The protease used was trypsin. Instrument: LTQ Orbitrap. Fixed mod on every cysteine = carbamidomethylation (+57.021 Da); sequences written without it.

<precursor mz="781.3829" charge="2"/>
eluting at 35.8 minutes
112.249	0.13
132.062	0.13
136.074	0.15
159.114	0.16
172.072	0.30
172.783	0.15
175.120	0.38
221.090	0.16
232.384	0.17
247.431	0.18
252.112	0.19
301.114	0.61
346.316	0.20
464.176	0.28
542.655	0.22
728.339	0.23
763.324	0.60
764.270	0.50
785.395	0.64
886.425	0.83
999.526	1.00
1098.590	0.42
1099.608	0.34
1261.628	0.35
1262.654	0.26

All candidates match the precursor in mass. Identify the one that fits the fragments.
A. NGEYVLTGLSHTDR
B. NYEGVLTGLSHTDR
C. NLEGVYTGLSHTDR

(A)

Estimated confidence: 0.99
Marked peaks: 136.07 [imm. Y] | 172.07 [b2] | 175.12 [y1] | 301.11 [b3] | 464.18 [b4] | 785.40 [y7] | 886.43 [y8] | 999.53 [y9] | 1098.59 [y10]